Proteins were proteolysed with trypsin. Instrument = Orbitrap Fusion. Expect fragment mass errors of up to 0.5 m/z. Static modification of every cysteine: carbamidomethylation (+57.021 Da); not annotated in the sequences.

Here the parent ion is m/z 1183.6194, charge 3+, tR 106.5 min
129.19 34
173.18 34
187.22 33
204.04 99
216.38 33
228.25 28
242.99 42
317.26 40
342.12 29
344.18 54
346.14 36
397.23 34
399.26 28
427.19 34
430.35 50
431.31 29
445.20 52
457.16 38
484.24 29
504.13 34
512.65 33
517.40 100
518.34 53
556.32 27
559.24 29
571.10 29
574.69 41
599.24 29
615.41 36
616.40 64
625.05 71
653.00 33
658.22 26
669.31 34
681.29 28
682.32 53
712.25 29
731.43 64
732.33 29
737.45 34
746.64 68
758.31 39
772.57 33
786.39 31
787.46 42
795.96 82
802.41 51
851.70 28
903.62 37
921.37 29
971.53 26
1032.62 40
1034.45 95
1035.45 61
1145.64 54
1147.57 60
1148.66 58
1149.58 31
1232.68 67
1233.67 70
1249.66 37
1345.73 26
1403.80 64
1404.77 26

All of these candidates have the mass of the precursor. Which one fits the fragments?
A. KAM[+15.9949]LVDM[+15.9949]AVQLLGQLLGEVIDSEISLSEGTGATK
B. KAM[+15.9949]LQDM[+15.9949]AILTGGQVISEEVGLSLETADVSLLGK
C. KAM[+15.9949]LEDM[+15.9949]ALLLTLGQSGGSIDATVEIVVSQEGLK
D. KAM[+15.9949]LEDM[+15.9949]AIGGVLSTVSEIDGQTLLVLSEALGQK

Choice B, KAM[+15.9949]LQDM[+15.9949]AILTGGQVISEEVGLSLETADVSLLGK. Matched b and y ions by option: 5 for A, 20 for B, 9 for C and 9 for D.

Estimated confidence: 99%
Identified fragments: 204.04 = y2 | 317.26 = y3 | 430.35 = y4 | 517.40 = y5 | 616.40 = y6 | 731.43 = y7 | 802.41 = y8 | 903.62 = y9 | 1032.62 = y10 | 1145.64 = y11 | 1232.68 = y12 | 1345.73 = y13 | 921.37 = b8 | 1034.45 = b9 | 1147.57 = b10 | 625.05 = b11^2 | 971.53 = y19-H2O^2 | 732.33 = y7 iso1 | 1035.45 = b9 iso1